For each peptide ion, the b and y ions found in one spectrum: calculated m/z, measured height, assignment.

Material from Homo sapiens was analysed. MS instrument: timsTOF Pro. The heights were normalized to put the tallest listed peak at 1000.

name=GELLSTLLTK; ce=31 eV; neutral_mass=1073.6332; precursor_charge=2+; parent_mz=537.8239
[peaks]
[662.408, 1000] y6
[888.576, 976] y8
[474.329, 944] y4
[300.155, 881] b3
[775.492, 714] y7
[601.319, 675] b6
[575.376, 595] y5

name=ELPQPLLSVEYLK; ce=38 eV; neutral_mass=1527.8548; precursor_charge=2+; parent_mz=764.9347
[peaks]
[260.197, 1000] y2
[851.487, 991] y7
[1061.624, 802] y9
[738.403, 793] y6
[552.303, 739] y4
[1189.683, 622] y10
[1286.735, 378] y11

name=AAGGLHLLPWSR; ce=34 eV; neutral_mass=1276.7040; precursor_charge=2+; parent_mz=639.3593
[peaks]
[545.283, 1000] y4
[658.367, 829] y5
[620.352, 641] b7
[448.230, 440] y3
[908.510, 415] y7
[507.267, 402] b6
[1135.637, 363] y10
[257.124, 303] b4
[733.436, 282] b8
[771.451, 248] y6
[1016.568, 226] b10
[1021.594, 218] y8

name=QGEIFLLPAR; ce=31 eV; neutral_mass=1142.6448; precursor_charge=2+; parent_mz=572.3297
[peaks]
[456.293, 1000] y4
[569.377, 1000] y5
[343.209, 850] y3
[829.529, 564] y7
[428.214, 485] b4
[801.451, 423] b7
[958.572, 348] y8
[315.130, 339] b3
[716.445, 339] y6
[1015.594, 198] y9

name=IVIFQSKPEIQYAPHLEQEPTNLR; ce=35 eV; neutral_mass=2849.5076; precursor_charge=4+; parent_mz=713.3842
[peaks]
[618.820, 1000] y10²⁺
[667.347, 879] y11²⁺
[326.244, 724] b3
[1018.016, 695] y17²⁺
[600.346, 667] y5
[784.397, 660] y13²⁺
[1082.063, 646] y18²⁺
[1099.574, 624] y9
[729.389, 582] y6
[550.291, 546] y9²⁺
[759.422, 475] b13²⁺
[986.490, 468] y8
[969.489, 461] y16²⁺
[688.403, 426] b6
[857.448, 383] y7
[1333.686, 270] y11

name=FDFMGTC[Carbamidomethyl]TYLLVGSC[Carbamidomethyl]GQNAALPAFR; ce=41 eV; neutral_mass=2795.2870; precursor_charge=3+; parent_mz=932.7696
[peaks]
[724.359, 1000] y14²⁺
[674.825, 926] y13²⁺
[745.436, 759] y7
[837.443, 624] y16²⁺
[393.224, 556] y3
[602.798, 531] y11²⁺
[1044.558, 500] y10
[1560.795, 481] y15
[490.277, 457] y4
[859.478, 426] y8
[780.901, 395] y15²⁺
[674.398, 389] y6
[598.233, 358] b5
[987.537, 315] y9
[603.361, 302] y5
[1348.643, 296] y13
[410.171, 241] b3
[1204.589, 228] y11
[1123.422, 167] b9

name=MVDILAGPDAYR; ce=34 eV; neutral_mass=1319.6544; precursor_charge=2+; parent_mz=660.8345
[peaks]
[862.442, 1000] y8
[678.321, 911] y6
[409.219, 786] y3
[346.143, 750] b3
[621.299, 706] y5
[749.358, 679] y7
[1090.553, 616] y10
[572.311, 375] b5
[975.526, 241] y9

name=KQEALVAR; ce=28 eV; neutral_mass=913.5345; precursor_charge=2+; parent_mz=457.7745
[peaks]
[786.447, 1000] y7
[658.388, 912] y6
[345.224, 181] y3
[570.325, 136] b5
[669.393, 101] b6
[529.346, 84] y5
[458.309, 76] y4
[246.156, 14] y2

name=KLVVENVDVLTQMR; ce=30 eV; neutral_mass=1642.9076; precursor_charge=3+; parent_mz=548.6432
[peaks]
[648.350, 1000] y5
[897.504, 603] b8
[440.323, 589] b4
[747.418, 500] y6
[535.266, 473] y4
[434.218, 452] y3
[996.572, 431] b9
[569.366, 404] b5
[862.445, 363] y7
[683.409, 336] b6
[782.477, 267] b7

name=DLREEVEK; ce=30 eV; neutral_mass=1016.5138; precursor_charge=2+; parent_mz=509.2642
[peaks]
[643.305, 1000] b5
[375.224, 650] y3
[514.262, 489] b4
[871.416, 481] b7
[385.219, 450] b3
[276.155, 435] y2
[742.373, 319] b6
[633.309, 235] y5

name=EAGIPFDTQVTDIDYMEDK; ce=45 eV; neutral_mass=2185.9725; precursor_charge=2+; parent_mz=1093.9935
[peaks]
[615.314, 1000] b6
[258.108, 702] b3
[1387.674, 603] b13
[913.397, 580] y7
[685.286, 565] y5
[1058.515, 496] b10
[1228.540, 496] y10
[1356.599, 496] y11
[831.388, 473] b8
[371.193, 458] b4
[522.223, 443] y4
[1028.424, 443] y8
[1572.673, 420] y13
[800.313, 405] y6
[1129.472, 405] y9
[730.341, 298] b7

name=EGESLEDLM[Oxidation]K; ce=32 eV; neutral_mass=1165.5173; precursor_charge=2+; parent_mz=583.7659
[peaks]
[522.259, 1000] y4
[316.114, 870] b3
[407.232, 740] y3
[1020.419, 609] b9
[651.302, 575] y5
[645.273, 507] b6
[294.148, 486] y2
[851.418, 466] y7
[764.386, 343] y6
[1037.482, 315] y9
[516.230, 68] b5

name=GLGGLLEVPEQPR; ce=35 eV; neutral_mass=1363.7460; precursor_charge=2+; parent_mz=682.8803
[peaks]
[626.326, 1000] y5
[398.240, 678] b5
[854.437, 649] y7
[725.394, 456] y6
[285.156, 438] b4
[640.366, 386] b7
[967.521, 386] y8
[1194.648, 386] y11
[1137.626, 380] y10
[739.435, 357] b8

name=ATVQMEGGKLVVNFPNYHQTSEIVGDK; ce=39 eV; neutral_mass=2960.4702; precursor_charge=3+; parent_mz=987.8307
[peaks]
[848.436, 1000] y8
[786.416, 991] b15²⁺
[902.440, 972] b9
[744.360, 887] y13²⁺
[717.324, 858] b7
[418.230, 840] y4
[1114.593, 840] b11
[1281.636, 783] y23²⁺
[1030.526, 773] y18²⁺
[843.438, 764] b16²⁺
[1474.772, 745] b14
[993.499, 651] b18²⁺
[319.161, 604] y3
[1113.553, 547] y10
[747.388, 509] y7